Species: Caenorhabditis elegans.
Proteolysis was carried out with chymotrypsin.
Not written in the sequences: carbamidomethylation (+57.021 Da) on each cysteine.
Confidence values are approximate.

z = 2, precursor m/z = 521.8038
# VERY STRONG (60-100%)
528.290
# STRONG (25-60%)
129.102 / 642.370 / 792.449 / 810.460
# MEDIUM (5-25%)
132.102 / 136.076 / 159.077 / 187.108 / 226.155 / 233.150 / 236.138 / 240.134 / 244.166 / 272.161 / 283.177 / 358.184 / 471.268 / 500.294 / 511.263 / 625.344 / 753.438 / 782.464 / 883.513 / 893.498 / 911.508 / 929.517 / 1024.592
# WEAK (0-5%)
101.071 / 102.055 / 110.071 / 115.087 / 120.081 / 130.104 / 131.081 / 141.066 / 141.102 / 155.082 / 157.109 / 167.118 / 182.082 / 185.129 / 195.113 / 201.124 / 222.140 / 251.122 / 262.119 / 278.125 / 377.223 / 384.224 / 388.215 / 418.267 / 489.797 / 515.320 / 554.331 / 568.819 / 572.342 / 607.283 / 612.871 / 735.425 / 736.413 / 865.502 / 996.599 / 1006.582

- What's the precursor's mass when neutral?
  Computed: 1041.593 Da. Method: (m/z − 1.00728) × 2.

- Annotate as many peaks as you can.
  131.081	internal GT-CO
132.102	y1
141.066	internal GT-H2O
155.082	internal GP
159.077	internal GT
226.155	internal PK
233.150	y2
272.161	y3-H2O
283.177	internal GPK
358.184	b3
377.223	b7++
384.224	internal PKGT
418.267	y4
471.268	b4
500.294	a5
511.263	b5-NH3
515.320	y5
528.290	b5
554.331	y6-H2O
572.342	y6
625.344	b6
735.425	b7-H2O
736.413	b7-NH3
753.438	b7
782.464	a8
792.449	b8-H2O
810.460	b8
883.513	a9
893.498	b9-H2O
911.508	b9

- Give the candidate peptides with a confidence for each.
  * RSNLGPKGTL (prob. 99%)

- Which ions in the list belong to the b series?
  b3, b4, b5, b6, b7, b8 and b9.

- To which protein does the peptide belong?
  T-complex protein 1 subunit zeta (cct-6, P46550), residues 35 to 44.

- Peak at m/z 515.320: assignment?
  m/z 515.320 represents y5, namely the last 5 residues (PKGTL), charge 1+.